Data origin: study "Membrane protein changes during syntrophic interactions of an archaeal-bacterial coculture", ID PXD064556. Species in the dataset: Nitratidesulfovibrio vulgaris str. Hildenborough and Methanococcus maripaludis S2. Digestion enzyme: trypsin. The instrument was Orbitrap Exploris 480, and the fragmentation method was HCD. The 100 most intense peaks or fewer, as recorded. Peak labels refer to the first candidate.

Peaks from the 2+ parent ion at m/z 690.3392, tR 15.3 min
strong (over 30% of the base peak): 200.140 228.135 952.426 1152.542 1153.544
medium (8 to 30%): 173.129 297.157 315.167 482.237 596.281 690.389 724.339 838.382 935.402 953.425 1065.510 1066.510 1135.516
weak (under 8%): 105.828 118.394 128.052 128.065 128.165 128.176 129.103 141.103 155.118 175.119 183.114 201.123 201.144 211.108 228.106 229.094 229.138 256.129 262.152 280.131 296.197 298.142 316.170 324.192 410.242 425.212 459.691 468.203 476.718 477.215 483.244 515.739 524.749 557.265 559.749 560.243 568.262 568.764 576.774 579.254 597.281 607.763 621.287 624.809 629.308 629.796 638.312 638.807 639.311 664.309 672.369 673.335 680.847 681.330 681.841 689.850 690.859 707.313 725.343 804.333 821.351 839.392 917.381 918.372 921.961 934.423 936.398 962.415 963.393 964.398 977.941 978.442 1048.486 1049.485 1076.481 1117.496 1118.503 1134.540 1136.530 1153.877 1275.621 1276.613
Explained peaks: 175.119 [y1 +R], 262.152 [y2 +S], 425.212 [y3 +Y], 482.237 [y4 +G], 596.281 [y5 +N], 724.339 [y6 +Q], 838.382 [y7 +N], 952.426 [y8 +N], 476.718 [y8 2+], 1065.510 [y9 +I], 1152.542 [y10 +S], 576.774 [y10 2+], 228.135 [b2 +NI], 315.167 [b3 +S], 579.254 [y5-NH3], 707.313 [y6-NH3], 821.351 [y7-NH3], 934.423 [y8-H2O], 935.402 [y8-NH3], 468.203 [y8-NH3 2+], 1048.486 [y9-NH3], 524.749 [y9-NH3 2+], 1134.540 [y10-H2O], 1135.516 [y10-NH3], 568.262 [y10-NH3 2+], 624.809 [y11-NH3 2+], 211.108 [b2-NH3], 297.157 [b3-H2O], 298.142 [b3-NH3], 410.242 [b4-H2O], 200.140 [a2], 681.330 [p-H2O 2+], 173.129 [internal IS-CO], 183.114 [internal IS-H2O], 201.123 [internal IS], 229.094 [internal NN], 201.144 [a2 13C], 229.138 [b2 13C], 316.170 [b3 13C], 477.215 [y8 2+ 13C], 483.244 [y4 13C], 568.764 [y10-NH3 2+ 13C], 597.281 [y5 13C], 725.343 [y6 13C], 839.392 [y7 13C], 936.398 [y8-NH3 13C], 953.425 [y8 13C], 1049.485 [y9-NH3 13C], 1066.510 [y9 13C], 1136.530 [y10-NH3 13C], 1153.544 [y10 13C]
Candidate: NISINNQNGYSR (firm)
Error: +3.6 ppm | Bonds covered: 10 of 11 | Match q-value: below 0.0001 | Protein: Conserved hypothetical archaeal protein (MMP0913, Q6LYS5) | Location: 68-79 | Species: Methanococcus maripaludis